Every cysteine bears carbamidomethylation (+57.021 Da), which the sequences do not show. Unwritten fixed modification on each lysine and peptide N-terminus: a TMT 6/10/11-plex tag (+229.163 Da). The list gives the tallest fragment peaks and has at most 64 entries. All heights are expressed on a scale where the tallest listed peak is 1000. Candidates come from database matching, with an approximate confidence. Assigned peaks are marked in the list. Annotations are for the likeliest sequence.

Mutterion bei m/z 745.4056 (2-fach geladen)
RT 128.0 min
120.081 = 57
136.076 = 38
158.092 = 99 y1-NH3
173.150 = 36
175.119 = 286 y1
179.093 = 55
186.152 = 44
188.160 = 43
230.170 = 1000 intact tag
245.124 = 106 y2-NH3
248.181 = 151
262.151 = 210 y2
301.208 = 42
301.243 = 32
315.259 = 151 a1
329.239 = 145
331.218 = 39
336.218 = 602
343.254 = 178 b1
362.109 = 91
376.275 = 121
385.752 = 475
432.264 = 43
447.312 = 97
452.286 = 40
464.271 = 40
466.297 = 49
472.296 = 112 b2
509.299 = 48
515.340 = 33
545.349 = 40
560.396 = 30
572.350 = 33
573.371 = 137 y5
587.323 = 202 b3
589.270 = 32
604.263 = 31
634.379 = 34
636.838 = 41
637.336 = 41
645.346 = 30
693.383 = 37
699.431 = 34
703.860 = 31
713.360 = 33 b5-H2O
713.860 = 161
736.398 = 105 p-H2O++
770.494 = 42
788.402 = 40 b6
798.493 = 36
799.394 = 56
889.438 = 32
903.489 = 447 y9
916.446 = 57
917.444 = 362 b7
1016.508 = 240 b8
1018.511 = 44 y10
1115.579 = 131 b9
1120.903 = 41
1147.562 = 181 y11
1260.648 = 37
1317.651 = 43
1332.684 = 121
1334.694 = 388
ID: IEDGSGEVVLSR, confident, 99%
Modified residues: only the fixed ones; Formula: C60[13C]4H109N16[15N]O23; Monoisotopic mass: 1488.7987 Da; Matched intensity: 52%; Bonds covered: 9 of 11; Protein: Complement C3 (C3, P01024); Protein positions: 293-304; Taxon: Homo sapiens; Measured neutral mass: 1488.797 Da; Peptide ends: one end was not made by the enzyme; Order not fixed by the main ion series: G4-G6

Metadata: The sample was taken from Homo sapiens. Conditions of this sample: material: lung tissue; clinical group: never-smoker lung adenocarcinoma without EGFR or ALK alteration; extract: tryptic peptides, high-pH reversed-phase fraction, global proteome; fraction: 16. Digestion of the proteins employed trypsin. Instrument = Q Exactive; fragmentation = HCD.